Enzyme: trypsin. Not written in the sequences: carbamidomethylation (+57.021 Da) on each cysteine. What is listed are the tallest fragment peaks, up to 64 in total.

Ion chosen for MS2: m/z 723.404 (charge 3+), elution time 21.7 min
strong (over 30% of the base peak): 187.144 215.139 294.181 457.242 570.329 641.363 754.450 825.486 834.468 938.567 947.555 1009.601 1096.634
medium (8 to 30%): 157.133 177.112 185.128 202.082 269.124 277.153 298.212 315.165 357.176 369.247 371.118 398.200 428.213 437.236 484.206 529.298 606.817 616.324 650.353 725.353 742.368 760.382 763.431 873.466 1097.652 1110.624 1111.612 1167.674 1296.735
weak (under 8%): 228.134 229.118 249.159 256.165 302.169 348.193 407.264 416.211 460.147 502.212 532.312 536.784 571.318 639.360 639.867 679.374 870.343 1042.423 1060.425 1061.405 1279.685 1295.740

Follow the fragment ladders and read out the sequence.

The precursor appears at m/z 723.404 with charge 3+; its neutral mass is 2167.190 Da.

y series, read from the C-terminus, beginning at water plus a proton (19.018):
y2 294.181: +275.163 = perhaps F + K (order unknown)
y3 457.242: +163.061 = Y
y4 570.329: +113.087 = L/I
y5 641.363: +71.034 = A
y6 754.450: +113.087 = L/I
y7 825.486: +71.036 = A
y8 938.567: +113.081 = L/I
y9 1009.601: +71.034 = A
y10 1096.634: +87.033 = S
y11 1167.674: +71.040 = A
y12 1295.740: +128.066 = Q
The gap from the last y ion to the whole peptide (MH+) is 872.46, which corresponds to an unassigned stretch

b series, N-terminal residue first, counted from a proton (1.007):
b2 215.139: +214.132 = perhaps L/I + T (order unknown)
b3 302.169: +87.030 = S
b4 416.211: +114.042 = N
b5 529.298: +113.087 = L/I
b6 616.324: +87.026 = S
b8 760.382: +144.058 = perhaps G + S (order unknown)
b9 873.466: +113.084 = L/I

These steps get as far as <gap 214.132>SNLS<gap 144.058>LQASALALALY<gap 275.163>, leaving the gaps open. L is written for L/I.

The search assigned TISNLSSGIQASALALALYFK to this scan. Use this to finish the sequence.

The gap of 214.132 is TI, calculated 214.132.
The gap of 144.058 is SG, calculated 144.053.
The gap of 275.163 is FK, calculated 275.163.
Calculated mass 2167.189 Da; observed 2167.190 Da.

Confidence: secure
Matched peaks:
294.181 y2
457.242 y3
570.329 y4
641.363 y5
754.450 y6
825.486 y7
938.567 y8
1009.601 y9
1096.634 y10
1167.674 y11
1295.740 y12
215.139 b2
302.169 b3
416.211 b4
529.298 b5
616.324 b6
760.382 b8
873.466 b9
277.153 y2-NH3
639.360 y12-H2O^2
639.867 y12-NH3^2
398.200 b4-H2O
742.368 b8-H2O
187.144 a2
157.133 AL-CO internal
185.128 AL internal
202.082 SN internal
228.134 NL internal
256.165 ALA internal
298.212 LAL internal
315.165 ISN internal
348.193 ALY internal
369.247 ALAL internal